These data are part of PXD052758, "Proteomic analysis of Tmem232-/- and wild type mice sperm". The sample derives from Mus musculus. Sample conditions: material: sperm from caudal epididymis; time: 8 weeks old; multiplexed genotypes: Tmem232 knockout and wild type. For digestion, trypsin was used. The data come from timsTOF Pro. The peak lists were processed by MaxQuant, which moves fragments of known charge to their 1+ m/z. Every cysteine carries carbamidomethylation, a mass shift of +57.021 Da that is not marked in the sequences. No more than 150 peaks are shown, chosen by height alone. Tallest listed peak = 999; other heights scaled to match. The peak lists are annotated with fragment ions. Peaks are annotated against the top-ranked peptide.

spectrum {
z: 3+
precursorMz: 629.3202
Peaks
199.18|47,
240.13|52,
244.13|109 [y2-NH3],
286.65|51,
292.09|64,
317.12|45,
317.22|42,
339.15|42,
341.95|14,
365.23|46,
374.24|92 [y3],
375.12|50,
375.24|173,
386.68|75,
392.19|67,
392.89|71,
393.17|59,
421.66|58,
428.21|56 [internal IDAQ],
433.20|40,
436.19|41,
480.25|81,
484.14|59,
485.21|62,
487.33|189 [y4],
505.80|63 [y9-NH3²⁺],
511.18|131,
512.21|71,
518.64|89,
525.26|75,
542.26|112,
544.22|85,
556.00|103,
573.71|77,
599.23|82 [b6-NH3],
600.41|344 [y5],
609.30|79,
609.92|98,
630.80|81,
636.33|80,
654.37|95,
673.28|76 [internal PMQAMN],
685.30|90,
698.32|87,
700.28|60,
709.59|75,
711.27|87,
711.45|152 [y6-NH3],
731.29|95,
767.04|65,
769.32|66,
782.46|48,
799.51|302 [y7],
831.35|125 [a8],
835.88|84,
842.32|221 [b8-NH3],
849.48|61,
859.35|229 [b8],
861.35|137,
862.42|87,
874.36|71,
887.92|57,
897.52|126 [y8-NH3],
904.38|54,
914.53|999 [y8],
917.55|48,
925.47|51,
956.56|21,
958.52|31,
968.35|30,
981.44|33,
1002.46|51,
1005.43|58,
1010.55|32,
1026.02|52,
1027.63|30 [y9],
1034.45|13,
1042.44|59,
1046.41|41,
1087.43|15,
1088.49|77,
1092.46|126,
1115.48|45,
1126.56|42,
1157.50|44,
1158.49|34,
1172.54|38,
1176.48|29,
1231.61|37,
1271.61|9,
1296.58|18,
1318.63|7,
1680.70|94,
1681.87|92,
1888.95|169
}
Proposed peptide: GPMQAMNEIDAQLLLNK
Assignment confidence: 0.90
Other contenders: none in contention
Elemental formula: C80H136N22O26S2; Monoisotopic mass: 1884.9438 Da; Protein's organism: Mus musculus; Residues the ladder does not order: G1-E8, A11-Q12, L15-K17